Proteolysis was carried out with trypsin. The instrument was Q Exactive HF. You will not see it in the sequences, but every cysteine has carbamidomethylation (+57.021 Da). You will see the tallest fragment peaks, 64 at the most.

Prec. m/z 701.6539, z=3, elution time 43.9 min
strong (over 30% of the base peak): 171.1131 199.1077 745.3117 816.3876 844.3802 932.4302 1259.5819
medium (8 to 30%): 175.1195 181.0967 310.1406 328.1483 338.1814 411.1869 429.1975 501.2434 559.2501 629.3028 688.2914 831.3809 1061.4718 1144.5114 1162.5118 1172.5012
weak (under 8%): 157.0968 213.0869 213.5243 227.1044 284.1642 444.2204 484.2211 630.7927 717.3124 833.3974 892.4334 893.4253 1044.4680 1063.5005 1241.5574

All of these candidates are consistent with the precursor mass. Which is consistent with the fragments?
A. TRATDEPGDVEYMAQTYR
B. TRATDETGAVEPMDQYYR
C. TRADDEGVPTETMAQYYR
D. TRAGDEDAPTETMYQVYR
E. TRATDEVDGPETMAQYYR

Chosen: C (TRADDEGVPTETMAQYYR). The counts of b and y ions that match are 4 for A, 4 for B, 14 for C, 5 for D and 7 for E.

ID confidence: confident, 99%
Interpreted peaks: GV internal 157.10, PT-CO internal 171.11, y1 175.12, PT-H2O internal 181.10, PT internal 199.11, PTE-H2O internal 310.14, PTE internal 328.15, y2 338.18, PTET internal 429.20, b4 444.22, y3-NH3 484.22, y3 501.24, b5 559.25, y4 629.30, b6 688.29, a7 717.31, b7 745.31, a8 816.39, y6 831.38, b8 844.38, y7 932.43, y8 1061.47, y9-H2O 1144.51, y9 1162.51, y10-H2O 1241.56, y10 1259.58